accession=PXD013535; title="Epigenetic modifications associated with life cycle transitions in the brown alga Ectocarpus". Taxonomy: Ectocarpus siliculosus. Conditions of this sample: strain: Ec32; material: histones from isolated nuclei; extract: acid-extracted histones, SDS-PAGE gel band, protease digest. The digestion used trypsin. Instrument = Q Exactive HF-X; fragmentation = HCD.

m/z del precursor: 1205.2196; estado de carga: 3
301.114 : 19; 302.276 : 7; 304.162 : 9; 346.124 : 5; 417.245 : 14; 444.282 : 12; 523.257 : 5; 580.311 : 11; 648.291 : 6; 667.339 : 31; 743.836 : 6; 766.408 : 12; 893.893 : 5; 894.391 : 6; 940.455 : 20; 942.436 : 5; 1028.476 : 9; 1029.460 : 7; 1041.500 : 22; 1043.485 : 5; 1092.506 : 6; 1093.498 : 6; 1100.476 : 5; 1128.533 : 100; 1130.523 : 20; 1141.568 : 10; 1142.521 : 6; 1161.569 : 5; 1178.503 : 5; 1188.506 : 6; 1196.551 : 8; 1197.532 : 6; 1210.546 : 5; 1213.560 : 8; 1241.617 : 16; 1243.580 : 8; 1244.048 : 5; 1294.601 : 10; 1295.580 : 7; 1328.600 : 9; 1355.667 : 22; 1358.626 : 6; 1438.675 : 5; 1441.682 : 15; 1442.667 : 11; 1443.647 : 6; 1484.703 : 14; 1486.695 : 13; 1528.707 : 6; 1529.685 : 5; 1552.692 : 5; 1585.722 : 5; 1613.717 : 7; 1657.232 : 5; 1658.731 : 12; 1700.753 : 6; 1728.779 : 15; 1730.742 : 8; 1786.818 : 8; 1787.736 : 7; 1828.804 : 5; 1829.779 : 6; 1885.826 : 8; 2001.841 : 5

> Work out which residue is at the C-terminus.
It is arginine (R).

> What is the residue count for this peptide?
A total of 31 residues.

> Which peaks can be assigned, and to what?
y2 at 304.162, y3 at 417.245, y4 at 580.311, y5 at 667.339, y6 at 766.408, y7 at 940.455, y8 at 1041.500, y9 at 1128.533, y10 at 1241.617, y11 at 1355.667, y12 at 1484.703, y13 at 1613.717, y14 at 1728.779, y17++ at 1043.485, b3 at 301.114, b10 at 1100.476, b11 at 1213.560, b12 at 1328.600, b13 at 1441.682, b14 at 1528.707, b16 at 1786.818, b16++ at 893.893, b22++ at 1243.580, b11-NH3 at 1196.551, b21-NH3++ at 1178.503, int SEE at 346.124, b16++ 13C at 894.391

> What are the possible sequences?
NGEPLFSSHMLDLSEEVDEENISTC[Propionamide]VSYLER
How sure: probable, 90%

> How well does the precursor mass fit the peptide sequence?
Error in ppm: +3.7 (calculated m/z 1205.2151).